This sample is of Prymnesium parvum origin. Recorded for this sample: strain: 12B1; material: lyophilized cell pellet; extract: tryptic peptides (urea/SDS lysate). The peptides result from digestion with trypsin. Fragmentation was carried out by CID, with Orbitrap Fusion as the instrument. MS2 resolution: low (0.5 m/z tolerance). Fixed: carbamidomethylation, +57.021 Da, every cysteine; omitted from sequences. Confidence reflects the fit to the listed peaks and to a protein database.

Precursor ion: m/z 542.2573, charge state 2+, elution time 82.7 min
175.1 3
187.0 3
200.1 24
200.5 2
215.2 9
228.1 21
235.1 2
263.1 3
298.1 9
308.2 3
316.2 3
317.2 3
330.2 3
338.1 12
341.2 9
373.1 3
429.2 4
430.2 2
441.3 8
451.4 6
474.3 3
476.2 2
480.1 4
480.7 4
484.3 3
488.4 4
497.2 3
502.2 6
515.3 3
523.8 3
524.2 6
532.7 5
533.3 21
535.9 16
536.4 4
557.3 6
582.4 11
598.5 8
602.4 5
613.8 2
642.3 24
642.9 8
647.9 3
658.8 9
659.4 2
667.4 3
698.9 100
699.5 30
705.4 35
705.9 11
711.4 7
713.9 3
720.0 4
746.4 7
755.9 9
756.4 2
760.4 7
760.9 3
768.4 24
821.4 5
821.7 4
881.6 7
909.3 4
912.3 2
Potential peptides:
1. DSLGEMLYR (prob. 0.99)
Mods: none
Chemical formula: C46H74N12O16S
Mass error: -6.1 ppm
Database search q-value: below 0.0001
Source protein: nicotinamidase (AB1Y20_003226, A0AB34JDP5)
Taxon: Prymnesium parvum
Measured neutral mass: 1082.500 Da
Assigned peaks:
298.1 → b3-18
316.2 → b3
338.1 → y2
441.3 → y7^2+
451.4 → y3
474.3 → a5
484.3 → b5-18
502.2 → b5
533.3 → precursor-18^2+
582.4 → y4
711.4 → y5
746.4 → b7
768.4 → y6
881.6 → y7